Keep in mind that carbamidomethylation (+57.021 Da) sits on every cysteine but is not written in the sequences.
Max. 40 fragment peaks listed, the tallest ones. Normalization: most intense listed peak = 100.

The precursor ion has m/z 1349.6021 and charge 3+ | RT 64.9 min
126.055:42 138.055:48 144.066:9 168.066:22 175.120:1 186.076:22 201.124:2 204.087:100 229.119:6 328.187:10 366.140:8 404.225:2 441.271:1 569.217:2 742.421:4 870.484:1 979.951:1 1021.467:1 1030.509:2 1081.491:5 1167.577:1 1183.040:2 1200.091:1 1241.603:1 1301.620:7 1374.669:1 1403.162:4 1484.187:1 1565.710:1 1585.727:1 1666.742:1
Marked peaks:
175.120 → y1
404.225 → y3
742.421 → y6
870.484 → y7
1030.509 → y8
1167.577 → y9
979.951 → y16^2+
229.119 → b2
328.187 → b3
441.271 → b4
201.124 → a2
138.055 → HexNAc fragment oxonium
144.066 → HexNAc fragment oxonium
168.066 → HexNAc-2H2O oxonium
186.076 → HexNAc-H2O oxonium
204.087 → HexNAc oxonium
366.140 → HexHexNAc oxonium
1200.091 → Y0^2+
1301.620 → Y1^2+
1403.162 → Y2^2+
1484.187 → Y3^2+
Proposed peptide: DLVIPGWN[+1647.6132]SSYHCQPQITQR, fairly confident
PTMs: an N-glycan of composition HexNAc5Hex3Fuc1 on N8; Bond coverage: 9 of 19; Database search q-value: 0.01; Taxon: Mus musculus; Stretches of unproven order: D1-L2, P5-Y11, P15-I17, T18-Q19

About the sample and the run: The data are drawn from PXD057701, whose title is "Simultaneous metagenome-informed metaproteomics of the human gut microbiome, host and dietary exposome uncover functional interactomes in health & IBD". The study's record names Homo sapiens and Mus musculus. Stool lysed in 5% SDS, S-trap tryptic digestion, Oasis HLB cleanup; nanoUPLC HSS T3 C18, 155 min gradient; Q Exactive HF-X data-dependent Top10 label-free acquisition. Digestion of the proteins employed trypsin. The fragmentation method was HCD.